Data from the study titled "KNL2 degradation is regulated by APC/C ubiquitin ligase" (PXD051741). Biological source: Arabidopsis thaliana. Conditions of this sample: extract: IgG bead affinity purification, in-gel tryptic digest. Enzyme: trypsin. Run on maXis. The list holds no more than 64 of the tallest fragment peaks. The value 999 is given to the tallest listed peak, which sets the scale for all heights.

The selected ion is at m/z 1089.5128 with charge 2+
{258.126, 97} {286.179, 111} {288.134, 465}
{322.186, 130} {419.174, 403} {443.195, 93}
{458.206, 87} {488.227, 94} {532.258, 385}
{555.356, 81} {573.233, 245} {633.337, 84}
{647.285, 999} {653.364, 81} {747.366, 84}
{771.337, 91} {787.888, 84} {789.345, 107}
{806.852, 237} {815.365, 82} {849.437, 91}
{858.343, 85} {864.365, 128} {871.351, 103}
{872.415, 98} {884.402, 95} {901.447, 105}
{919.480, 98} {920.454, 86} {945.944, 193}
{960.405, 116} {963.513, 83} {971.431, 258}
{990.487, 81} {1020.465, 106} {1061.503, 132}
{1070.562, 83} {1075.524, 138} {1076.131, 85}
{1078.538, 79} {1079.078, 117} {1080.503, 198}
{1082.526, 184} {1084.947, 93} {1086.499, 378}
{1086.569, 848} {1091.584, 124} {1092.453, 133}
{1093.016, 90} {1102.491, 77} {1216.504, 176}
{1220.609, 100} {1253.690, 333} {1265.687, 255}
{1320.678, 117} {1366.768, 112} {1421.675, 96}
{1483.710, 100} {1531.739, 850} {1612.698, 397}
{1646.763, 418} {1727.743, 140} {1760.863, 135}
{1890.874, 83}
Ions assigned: y8 990.487 | y13 1531.739 | y14 +D 1646.763 | y16 +ML 1890.874 | y16++ 945.944 | b2 +TW 288.134 | b3 +M 419.174 | b4 +L 532.258 | b5 +D 647.285 | b8 +PSE 960.405 | y7-NH3 872.415 | y14-NH3++ 815.365 | precursor-H2O++ 1080.503
Candidate: TWMLDPSEVETIEEEELK
ID confidence: 90%
Close rivals: none
PTMs: none
Molecular formula: C95H148N20O36S
Monoisotopic mass: 2177.0086 Da
Error: +1.1 ppm
Share of listed intensity explained: 37%
Bonds covered: 6 of 17
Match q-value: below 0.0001
Measured neutral mass: 2177.011 Da
Order not shown by the fragments: T1-W2, P6-E8, V9-E10, T11-K18